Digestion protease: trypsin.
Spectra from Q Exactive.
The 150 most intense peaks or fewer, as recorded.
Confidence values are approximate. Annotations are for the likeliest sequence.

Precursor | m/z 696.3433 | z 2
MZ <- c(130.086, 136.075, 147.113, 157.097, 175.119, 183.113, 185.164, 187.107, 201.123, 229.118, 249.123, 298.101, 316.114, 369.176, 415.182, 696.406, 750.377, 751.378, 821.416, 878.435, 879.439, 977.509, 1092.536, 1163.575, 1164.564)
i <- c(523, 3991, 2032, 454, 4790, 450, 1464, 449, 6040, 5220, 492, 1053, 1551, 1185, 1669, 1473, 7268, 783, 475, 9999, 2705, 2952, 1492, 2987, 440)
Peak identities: 175.119 = y1 | 750.377 = y6 | 821.416 = y7 | 878.435 = y8 | 977.509 = y9 | 1092.536 = y10 | 1163.575 = y11 | 229.118 = b2 | 415.182 = b4 | 201.123 = a2 | 157.097 = internal VG | 187.107 = internal VS | 298.101 = internal EAN[+0.9840]-18 | 316.114 = internal EAN[+0.9840] | 136.075 = Y immonium | 751.378 = y6+i | 879.439 = y8+i
Ranking:
1. VEAN[+0.9840]VGAPQ[+0.9840]VSYR, probability 99%
Modified residues: deamidation on N4 and deamidation on Q9
Elemental formula: C60H94N16O22
Monoisotopic mass: 1390.6729 Da
Error: -0.6 ppm
Explained intensity: 87%
Bond coverage: 7 of 12
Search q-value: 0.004
Residues the ladder does not order: V1-E2, P8-Y12